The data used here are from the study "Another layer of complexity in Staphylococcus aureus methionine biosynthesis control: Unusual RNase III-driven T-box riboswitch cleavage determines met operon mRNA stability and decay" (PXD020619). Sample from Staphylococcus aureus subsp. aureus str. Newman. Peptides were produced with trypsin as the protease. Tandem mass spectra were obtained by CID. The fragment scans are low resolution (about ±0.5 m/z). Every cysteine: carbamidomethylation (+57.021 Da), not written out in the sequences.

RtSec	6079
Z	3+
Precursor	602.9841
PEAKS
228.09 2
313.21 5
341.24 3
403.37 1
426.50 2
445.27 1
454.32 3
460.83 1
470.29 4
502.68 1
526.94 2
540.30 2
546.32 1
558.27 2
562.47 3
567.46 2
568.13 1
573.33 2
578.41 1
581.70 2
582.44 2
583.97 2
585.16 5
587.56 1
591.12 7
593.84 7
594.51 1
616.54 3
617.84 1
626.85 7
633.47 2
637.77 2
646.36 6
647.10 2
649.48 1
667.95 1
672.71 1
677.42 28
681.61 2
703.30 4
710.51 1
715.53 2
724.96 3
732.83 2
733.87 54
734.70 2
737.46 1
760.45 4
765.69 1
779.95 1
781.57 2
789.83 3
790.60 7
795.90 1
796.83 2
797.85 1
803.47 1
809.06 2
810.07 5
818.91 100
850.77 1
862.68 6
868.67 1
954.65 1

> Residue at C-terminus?
Arginine [R].

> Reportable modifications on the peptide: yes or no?
Yes - a heavy SILAC label on K10 and a heavy SILAC label on R16.

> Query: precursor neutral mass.
Neutral mass: 1805.930 Da; formula: (m/z − 1.00728) × 3.

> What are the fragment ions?
y(4) (573.33), y(7)^2 (470.29), y(9)^2 (562.47), y(10)^2 (626.85), y(11)^2 (677.42), y(12)^2 (733.87), y(13)^2 (790.60), y(14)^2 (818.91), b(4) (341.24), b(5) (454.32)

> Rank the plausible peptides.
- GLGLLTEAIK[Label:13C(6)15N(2)]DDQMER[Label:13C(6)15N(4)] (confident)

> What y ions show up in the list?
y4, y7, y9, y10, y11, y12, y13 and y14.

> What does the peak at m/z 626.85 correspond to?
That's y(10)^2 at m/z 626.85, in other words the last 10 residues (EAIKDDQMER), charge 2+.

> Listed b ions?
b4 and b5.

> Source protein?
Amidophosphoribosyltransferase (purF, A0A0H3K814), residues 56 to 71.